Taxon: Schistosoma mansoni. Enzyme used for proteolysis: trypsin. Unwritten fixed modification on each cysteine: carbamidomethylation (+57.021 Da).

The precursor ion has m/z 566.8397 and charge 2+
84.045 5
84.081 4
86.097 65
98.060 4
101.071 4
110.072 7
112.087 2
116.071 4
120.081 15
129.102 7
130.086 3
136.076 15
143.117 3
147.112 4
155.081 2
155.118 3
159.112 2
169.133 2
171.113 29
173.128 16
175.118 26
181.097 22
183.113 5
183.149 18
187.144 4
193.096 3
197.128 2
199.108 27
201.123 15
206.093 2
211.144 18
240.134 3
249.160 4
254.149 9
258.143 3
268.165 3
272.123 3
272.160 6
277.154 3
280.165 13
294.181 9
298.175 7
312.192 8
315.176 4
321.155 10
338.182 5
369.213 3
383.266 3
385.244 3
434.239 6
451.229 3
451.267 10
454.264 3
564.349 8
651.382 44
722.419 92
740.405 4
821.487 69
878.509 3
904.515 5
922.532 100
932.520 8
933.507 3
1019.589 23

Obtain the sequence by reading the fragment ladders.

Since the precursor at m/z 566.8397 has charge 2+, its neutral mass is 1131.665 Da.

Series: y; read from: C-terminus; start: water plus a proton (19.018):
y1 175.118: +156.100 = R
y2 338.182: +163.064 = Y
y3 451.267: +113.085 = L/I
y4 564.349: +113.082 = L/I
y5 651.382: +87.033 = S
y6 722.419: +71.037 = A
y7 821.487: +99.068 = V
y8 922.532: +101.045 = T
y9 1019.589: +97.057 = P
Gap from the last y ion to MH+: 113.08 = L/I

From the N-terminus, the b series, with one proton (1.007) as its origin:
b2 211.144: +210.137 = possibly L/I + P (order not shown)
b3 312.192: +101.048 = T

Match: LPTVASIIYR, calculated mass 1131.665 Da. Caveat: nothing in these steps tells L from I.

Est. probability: 99%
Explained peaks: 86.097 [immonium L/I], 112.087 [immonium R-NH3], 136.076 [immonium Y], 143.117 [internal VA-CO], 171.113 [internal VA], 173.128 [internal TV-CO], 175.118 [y1], 181.097 [internal PT-H2O], 183.113 [internal TV-H2O], 183.149 [a2], 199.108 [internal PT], 201.123 [internal TV], 211.144 [b2], 240.134 [internal VAS-H2O], 249.160 [internal IY-CO], 254.149 [internal TVA-H2O], 258.143 [internal VAS], 272.160 [internal TVA], 277.154 [internal IY], 280.165 [internal PTV-H2O], 294.181 [b3-H2O], 298.175 [internal PTV], 312.192 [b3], 321.155 [y2-NH3], 338.182 [y2], 369.213 [internal PTVA], 385.244 [internal ASII], 434.239 [y3-NH3], 451.267 [y3], 564.349 [y4], 651.382 [y5], 722.419 [y6], 821.487 [y7], 904.515 [y8-H2O], 922.532 [y8], 1019.589 [y9]